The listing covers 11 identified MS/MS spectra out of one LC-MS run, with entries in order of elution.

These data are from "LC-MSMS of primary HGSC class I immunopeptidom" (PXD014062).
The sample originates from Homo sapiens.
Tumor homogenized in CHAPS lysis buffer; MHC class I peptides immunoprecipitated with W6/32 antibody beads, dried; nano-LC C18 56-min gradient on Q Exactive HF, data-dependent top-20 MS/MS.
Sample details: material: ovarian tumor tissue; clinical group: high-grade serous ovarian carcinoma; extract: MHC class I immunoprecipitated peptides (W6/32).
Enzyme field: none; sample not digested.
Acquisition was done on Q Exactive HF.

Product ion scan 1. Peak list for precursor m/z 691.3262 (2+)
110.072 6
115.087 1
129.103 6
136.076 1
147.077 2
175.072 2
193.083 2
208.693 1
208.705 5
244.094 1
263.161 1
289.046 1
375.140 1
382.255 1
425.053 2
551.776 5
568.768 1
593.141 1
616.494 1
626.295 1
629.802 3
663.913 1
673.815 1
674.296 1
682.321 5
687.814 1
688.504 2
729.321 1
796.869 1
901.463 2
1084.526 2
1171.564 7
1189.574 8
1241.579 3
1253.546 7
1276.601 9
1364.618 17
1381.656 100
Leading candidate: KPRNQGGYGGSSSS
Chance of being right: 0.90
Runners-up: none close
Precursor mass error: -0.3 ppm; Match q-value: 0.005; Precursor neutral mass: 1380.638 Da
Fragment annotation: imm. Y = 136.076 | y2-H2O = 175.072 | y2 = 193.083 | b3 = 382.255 | b11++ = 551.776 | b13-H2O++ = 629.802 | precursor-H2O++ = 682.321 | b8 = 901.463 | b11-H2O = 1084.526 | b12-H2O = 1171.564 | b12 = 1189.574 | y13 = 1253.546 | b13 = 1276.601

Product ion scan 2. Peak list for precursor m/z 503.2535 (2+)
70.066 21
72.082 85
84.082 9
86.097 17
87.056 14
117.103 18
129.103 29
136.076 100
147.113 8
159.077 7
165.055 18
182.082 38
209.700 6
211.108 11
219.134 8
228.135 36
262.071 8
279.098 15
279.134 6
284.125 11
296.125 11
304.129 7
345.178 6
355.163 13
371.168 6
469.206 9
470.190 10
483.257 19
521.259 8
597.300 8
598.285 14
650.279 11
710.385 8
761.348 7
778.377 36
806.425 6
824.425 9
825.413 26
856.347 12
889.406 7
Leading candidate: VQKPDAANY
Chance of being right: 0.99
Runners-up: none close
Precursor mass error: -0.3 ppm; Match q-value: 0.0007; Precursor neutral mass: 1004.492 Da
Fragment annotation: imm. P = 70.066 | imm. V = 72.082 | imm. K-NH3 = 84.082 | imm. N = 87.056 | imm. Y = 136.076 | y1 = 182.082 | b2-NH3 = 211.108 | b2 = 228.135 | y2-NH3 = 279.098 | internal PDA = 284.125 | y2 = 296.125 | internal PDAA = 355.163 | internal PDAAN = 469.206 | y6 = 650.279 | b7 = 710.385 | y7-NH3 = 761.348 | y7 = 778.377 | b8-H2O = 806.425 | b8 = 824.425 | y8-NH3 = 889.406

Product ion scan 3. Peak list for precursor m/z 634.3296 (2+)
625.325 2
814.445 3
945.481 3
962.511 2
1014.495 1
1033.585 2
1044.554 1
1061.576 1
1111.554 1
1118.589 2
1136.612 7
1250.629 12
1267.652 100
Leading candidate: RPRHQGVMVGM
Chance of being right: 0.90
Runners-up: none close
Precursor mass error: +0.7 ppm; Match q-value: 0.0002; Precursor neutral mass: 1266.645 Da
Fragment annotation: precursor-H2O++ = 625.325 | b7-NH3 = 814.445 | b8-NH3 = 945.481 | b8 = 962.511 | y9 = 1014.495 | a9 = 1033.585 | b9-NH3 = 1044.554 | b9 = 1061.576 | y10 = 1111.554 | b10 = 1118.589 | precursor = 1267.652

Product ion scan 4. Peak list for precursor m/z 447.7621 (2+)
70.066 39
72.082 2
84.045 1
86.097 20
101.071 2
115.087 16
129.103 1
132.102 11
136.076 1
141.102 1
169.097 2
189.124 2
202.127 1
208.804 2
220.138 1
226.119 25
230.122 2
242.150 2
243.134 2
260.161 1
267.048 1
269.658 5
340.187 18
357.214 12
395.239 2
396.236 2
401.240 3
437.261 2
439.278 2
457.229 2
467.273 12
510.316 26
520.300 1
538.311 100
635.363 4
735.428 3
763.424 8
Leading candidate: PANRVPAGL
Chance of being right: 0.95
Runners-up: none close
Precursor mass error: +1.5 ppm; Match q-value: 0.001; Precursor neutral mass: 893.510 Da
Fragment annotation: imm. P = 70.066 | imm. V = 72.082 | imm. L/I = 86.097 | y1 = 132.102 | a2 = 141.102 | b2 = 169.097 | y2 = 189.124 | internal PAG = 226.119 | y3-H2O = 242.150 | y3 = 260.161 | b5++ = 269.658 | y4 = 357.214 | internal NRVP = 467.273 | a5 = 510.316 | b5-H2O = 520.300 | b5 = 538.311 | b6 = 635.363 | a8 = 735.428 | b8 = 763.424

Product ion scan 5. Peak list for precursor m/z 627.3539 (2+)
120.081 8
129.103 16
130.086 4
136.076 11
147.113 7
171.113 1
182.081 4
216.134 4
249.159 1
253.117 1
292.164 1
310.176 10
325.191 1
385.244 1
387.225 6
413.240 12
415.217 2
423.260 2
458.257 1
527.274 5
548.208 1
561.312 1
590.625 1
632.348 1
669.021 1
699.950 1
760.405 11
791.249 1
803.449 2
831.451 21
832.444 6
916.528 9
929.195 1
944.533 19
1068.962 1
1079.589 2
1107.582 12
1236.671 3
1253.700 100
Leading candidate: RLYQAQALYK
Chance of being right: 0.99
Runners-up: none close
Precursor mass error: +0.4 ppm; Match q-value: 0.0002; Precursor neutral mass: 1252.693 Da
Fragment annotation: y1-H2O = 129.103 | y1-NH3 = 130.086 | imm. Y = 136.076 | y1 = 147.113 | y2-H2O = 292.164 | y2 = 310.176 | y3 = 423.260 | b4 = 561.312 | b5 = 632.348 | b6 = 760.405 | a7 = 803.449 | b7 = 831.451 | b8 = 944.533 | b9 = 1107.582 | precursor = 1253.700

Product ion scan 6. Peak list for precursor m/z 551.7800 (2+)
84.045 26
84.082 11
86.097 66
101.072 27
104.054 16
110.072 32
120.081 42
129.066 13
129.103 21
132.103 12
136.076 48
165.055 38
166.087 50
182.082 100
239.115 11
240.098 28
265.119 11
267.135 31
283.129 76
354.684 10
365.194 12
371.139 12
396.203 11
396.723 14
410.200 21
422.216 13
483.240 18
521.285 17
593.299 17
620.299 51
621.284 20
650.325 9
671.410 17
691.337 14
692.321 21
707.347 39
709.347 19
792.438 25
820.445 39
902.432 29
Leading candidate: VQHGVEGLTY
Chance of being right: 0.99
Runners-up: none close
Precursor mass error: -0.0 ppm; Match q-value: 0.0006; Precursor neutral mass: 1101.545 Da
Fragment annotation: imm. E-H2O = 84.045 | imm. L/I = 86.097 | imm. Q = 101.072 | imm. H = 110.072 | imm. Y = 136.076 | y1 = 182.082 | y2-H2O = 265.119 | y2 = 283.129 | b3 = 365.194 | b4 = 422.216 | b5 = 521.285 | b6 = 650.325 | b7 = 707.347

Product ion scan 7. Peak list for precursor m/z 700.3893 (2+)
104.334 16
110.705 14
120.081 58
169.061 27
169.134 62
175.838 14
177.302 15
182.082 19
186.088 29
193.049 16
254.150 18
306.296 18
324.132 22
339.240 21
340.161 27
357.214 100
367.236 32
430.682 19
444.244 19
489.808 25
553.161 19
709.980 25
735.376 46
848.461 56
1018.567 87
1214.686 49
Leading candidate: GQPVGILGRPATAY
Chance of being right: 0.90
Runners-up: none close
Precursor mass error: +1.5 ppm; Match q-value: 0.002; Precursor neutral mass: 1398.764 Da
Fragment annotation: b2-NH3 = 169.061 | y1 = 182.082 | b2 = 186.088 | internal PVG = 254.150 | internal PVGI = 367.236 | y7 = 735.376 | y8 = 848.461 | y10 = 1018.567 | y12 = 1214.686

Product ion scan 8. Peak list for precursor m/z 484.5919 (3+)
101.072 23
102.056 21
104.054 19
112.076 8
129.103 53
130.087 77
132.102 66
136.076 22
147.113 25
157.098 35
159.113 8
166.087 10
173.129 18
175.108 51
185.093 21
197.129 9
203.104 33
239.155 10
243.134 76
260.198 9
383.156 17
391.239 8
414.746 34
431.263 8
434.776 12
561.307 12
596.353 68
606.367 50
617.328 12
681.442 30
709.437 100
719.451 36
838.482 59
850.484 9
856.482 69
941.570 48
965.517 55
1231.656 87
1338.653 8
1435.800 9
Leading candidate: TTQGVDMISKMLK
Chance of being right: 0.99
Runners-up: none close
Precursor mass error: +1.0 ppm; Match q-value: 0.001; Precursor neutral mass: 1450.754 Da
Fragment annotation: imm. Q = 101.072 | imm. M = 104.054 | y1-H2O = 129.103 | y1-NH3 = 130.087 | y1 = 147.113 | a2 = 175.108 | b2-H2O = 185.093 | b2 = 203.104 | y2 = 260.198 | y3 = 391.239 | y10++ = 561.307 | y5 = 606.367 | y6 = 719.451 | y7 = 850.484 | y8 = 965.517 | y11-H2O = 1231.656

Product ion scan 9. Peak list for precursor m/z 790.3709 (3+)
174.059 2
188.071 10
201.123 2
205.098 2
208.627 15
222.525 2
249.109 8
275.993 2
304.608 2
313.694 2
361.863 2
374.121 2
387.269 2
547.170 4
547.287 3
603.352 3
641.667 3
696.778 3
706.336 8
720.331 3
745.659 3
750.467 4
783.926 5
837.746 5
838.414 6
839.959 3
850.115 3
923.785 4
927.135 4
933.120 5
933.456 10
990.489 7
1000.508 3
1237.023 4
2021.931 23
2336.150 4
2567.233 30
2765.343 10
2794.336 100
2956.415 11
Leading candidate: [Acetyl]-MEDEMPKTLYVGNLSRDVTE
Chance of being right: 0.90
Runners-up: none close
Precursor mass error: -0.8 ppm; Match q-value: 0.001; Precursor neutral mass: 2368.091 Da
Fragment annotation: b1 = 174.059 | y2 = 249.109 | b4 = 547.170 | y6 = 706.336 | y8 = 933.456 | y9 = 990.489 | b17 = 2021.931

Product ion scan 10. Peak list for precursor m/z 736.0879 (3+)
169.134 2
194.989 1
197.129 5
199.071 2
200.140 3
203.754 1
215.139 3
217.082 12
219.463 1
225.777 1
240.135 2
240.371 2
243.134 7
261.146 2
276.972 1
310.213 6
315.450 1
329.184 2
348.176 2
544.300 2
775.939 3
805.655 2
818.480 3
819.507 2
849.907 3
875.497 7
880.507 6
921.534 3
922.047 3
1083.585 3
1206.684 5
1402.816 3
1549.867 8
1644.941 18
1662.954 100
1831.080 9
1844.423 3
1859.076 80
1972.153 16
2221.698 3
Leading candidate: EKAKPALEDLRQGLLPVLES
Chance of being right: 0.90
Runners-up: none close
Precursor mass error: +2.3 ppm; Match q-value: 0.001; Precursor neutral mass: 2205.242 Da
Fragment annotation: internal PV-CO = 169.134 | internal PV = 197.129 | internal KA = 200.140 | internal LE-CO = 215.139 | y2-H2O = 217.082 | b2-H2O = 240.135 | internal LE = 243.134 | internal LPV = 310.213 | b3 = 329.184 | y3 = 348.176 | y5 = 544.300 | y16++ = 875.497 | b16++ = 880.507 | b17-NH3++ = 921.534 | b14 = 1549.867 | b15-H2O = 1644.941 | b15 = 1662.954 | a17 = 1831.080 | b17 = 1859.076 | b18 = 1972.153

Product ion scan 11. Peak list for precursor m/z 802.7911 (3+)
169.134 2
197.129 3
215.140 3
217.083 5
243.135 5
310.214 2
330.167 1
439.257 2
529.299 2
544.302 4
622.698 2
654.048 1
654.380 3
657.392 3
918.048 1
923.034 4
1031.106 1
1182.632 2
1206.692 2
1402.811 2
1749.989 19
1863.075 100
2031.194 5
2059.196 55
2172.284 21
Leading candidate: LSEKAKPALEDLRQGLLPVLES
Chance of being right: 0.90
Runners-up: none close
Precursor mass error: -0.6 ppm; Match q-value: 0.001; Precursor neutral mass: 2405.351 Da
Fragment annotation: internal PV-CO = 169.134 | internal PV = 197.129 | internal LE-CO = 215.140 | y2-H2O = 217.083 | internal LE = 243.135 | internal LPV = 310.214 | b3 = 330.167 | internal PVLE = 439.257 | b5 = 529.299 | y5 = 544.302 | b6 = 657.392 | b17-H2O++ = 923.034 | b11 = 1182.632 | b16 = 1749.989 | b17 = 1863.075 | a19 = 2031.194 | b19 = 2059.196 | b20 = 2172.284